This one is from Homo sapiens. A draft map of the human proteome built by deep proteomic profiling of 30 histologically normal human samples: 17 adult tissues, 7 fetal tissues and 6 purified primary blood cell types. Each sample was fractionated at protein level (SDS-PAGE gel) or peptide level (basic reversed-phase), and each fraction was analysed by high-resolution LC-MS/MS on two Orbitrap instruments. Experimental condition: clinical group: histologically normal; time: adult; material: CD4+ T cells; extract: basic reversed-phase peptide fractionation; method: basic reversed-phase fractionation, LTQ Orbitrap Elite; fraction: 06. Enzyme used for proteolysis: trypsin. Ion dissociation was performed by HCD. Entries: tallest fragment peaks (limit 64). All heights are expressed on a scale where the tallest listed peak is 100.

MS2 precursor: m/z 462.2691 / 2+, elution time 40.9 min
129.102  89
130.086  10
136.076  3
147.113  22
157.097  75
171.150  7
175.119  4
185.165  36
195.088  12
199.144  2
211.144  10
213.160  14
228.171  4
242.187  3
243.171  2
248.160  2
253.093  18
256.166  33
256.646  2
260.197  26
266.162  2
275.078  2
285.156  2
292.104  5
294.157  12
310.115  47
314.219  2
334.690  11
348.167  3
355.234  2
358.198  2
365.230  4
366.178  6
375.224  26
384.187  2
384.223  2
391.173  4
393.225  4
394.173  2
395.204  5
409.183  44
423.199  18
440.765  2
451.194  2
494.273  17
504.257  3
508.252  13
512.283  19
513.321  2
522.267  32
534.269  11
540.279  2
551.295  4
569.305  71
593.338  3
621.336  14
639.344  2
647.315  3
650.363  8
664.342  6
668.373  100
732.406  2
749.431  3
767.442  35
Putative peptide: (+43.01)-LVVGHDLK [firm]
Molecular formula: C41H70N12O12
Calculated mass: 922.5236 Da
Matched intensity: 80%
Bond coverage: 7 of 7
Taxon: Homo sapiens
Neutral mass: 922.524 Da
Fragment annotation: 668.37 is y6, 129.10 is a1, 157.10 is b1, 569.31 is y5, 310.12 is int GHD, 409.18 is int VGHD, 767.44 is y7, 256.17 is b2, 375.22 is y3, 260.20 is y2, 147.11 is y1, 512.28 is y4, 253.09 is int HD, 423.20 is int GHDL, 494.27 is y4-18, 294.16 is int VGH, 195.09 is int GH, 334.69 is y6^2+, 130.09 is y1-17, 650.36 is y6-18, 171.15 is int VV-28, 366.18 is int HDL, 664.34 is b6, 393.23 is int VVGH, 228.17 is a2, 551.30 is y5-18, 242.19 is y2-18, 749.43 is y7-18, 355.23 is b3, 199.14 is int VV, 384.22 is y7^2+, 285.16 is y5^2+, 256.65 is y4^2+, 358.20 is y3-17, 243.17 is y2-17